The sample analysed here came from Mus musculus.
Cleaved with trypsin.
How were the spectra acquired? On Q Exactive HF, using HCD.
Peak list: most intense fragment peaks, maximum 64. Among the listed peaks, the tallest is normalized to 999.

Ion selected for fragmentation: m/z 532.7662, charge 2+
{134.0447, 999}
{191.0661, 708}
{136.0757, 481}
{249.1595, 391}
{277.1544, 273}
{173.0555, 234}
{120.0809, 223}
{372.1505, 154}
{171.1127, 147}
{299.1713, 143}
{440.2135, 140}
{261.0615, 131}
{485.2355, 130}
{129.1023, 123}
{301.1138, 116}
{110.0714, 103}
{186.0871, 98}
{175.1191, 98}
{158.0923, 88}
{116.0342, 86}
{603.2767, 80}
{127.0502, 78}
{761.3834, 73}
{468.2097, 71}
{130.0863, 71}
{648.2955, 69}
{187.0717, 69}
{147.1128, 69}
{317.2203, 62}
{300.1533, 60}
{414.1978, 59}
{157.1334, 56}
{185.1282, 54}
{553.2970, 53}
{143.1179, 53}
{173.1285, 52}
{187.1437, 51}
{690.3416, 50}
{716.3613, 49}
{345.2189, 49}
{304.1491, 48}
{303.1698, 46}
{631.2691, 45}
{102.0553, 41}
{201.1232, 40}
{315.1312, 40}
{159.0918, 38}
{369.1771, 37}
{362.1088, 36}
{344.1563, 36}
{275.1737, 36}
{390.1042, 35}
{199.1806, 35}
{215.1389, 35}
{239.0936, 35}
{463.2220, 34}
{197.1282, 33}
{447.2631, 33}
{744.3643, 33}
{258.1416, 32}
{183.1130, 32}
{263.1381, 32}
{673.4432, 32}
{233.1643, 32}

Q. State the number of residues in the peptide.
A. Residues: 10.

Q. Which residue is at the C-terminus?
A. That is aspartate (D).

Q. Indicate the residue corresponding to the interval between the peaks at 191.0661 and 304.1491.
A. Taking the difference yields 113.0830, in agreement with leucine or isoleucine (L/I), residue mass 113.0841.

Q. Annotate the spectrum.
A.
y1 +D	134.0447
y2 +G	191.0661
y3 +L	304.1491
b2 +LY	277.1544
b4 +IG	447.2631
b6 +EN	690.3416
b7 +A	761.3834
y1-H2O	116.0342
y2-H2O	173.0555
b7-NH3	744.3643
a2	249.1595
internal IG-CO	143.1179
internal AL-CO	157.1334
internal NA-CO	158.0923
internal IG	171.1127
internal AL	185.1282
internal NA	186.0871
internal GE	187.0717
internal NAL	299.1713
internal IGE	300.1533
internal GEN	301.1138
internal ENA	315.1312
internal GENA	372.1505
internal IGEN	414.1978
internal YIGE	463.2220
Imm-E	102.0553
Imm-Y	136.0757

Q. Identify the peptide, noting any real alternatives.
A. LYIGENALGD
Match probability: 99%

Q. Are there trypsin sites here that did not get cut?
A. Missed cleavages: none.

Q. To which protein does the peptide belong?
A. NACHT, LRR and PYD domains-containing protein 3 (Nlrp3, Q8R4B8), residues 857 to 866.